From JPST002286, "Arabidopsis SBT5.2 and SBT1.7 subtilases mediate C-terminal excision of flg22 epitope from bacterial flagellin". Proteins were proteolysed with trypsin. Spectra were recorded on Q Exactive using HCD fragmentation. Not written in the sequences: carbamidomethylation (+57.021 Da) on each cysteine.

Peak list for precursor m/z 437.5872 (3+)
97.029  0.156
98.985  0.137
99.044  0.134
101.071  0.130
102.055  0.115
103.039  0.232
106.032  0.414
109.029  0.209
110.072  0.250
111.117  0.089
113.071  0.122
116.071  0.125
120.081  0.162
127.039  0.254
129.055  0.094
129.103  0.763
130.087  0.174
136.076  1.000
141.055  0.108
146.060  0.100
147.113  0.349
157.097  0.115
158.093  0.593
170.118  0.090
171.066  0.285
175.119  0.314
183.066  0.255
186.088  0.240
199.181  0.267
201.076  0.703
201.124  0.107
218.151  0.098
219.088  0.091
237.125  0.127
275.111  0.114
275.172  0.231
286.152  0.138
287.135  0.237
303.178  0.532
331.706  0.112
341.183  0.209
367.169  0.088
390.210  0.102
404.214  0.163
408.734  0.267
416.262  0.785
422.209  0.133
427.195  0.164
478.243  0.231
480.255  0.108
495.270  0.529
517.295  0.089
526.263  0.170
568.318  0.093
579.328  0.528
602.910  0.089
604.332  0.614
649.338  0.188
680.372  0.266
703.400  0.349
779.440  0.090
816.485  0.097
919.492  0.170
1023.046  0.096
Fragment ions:
  147.113 y1 +K
  218.151 y2 +A
  275.172 y3 +G
  404.214 y4 +E
  517.295 y5 +L
  604.332 y6 +S
  703.400 y7 +V
  816.485 y8 +L
  495.270 b4
  129.103 y1-H2O
  130.087 y1-NH3
  201.124 y2-NH3
  341.183 b3-NH3
  478.243 b4-NH3
  480.255 internal-TQHL
  101.071 immonium Q
  102.055 immonium E
  110.072 immonium H
Best candidate: KTQHLVSLEGAK - secure, 99%
Calculated monoisotopic mass: 1309.7354 Da | Error: +3.3 ppm | Explained intensity: 30% | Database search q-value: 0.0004 | Observed mass: 1309.740 Da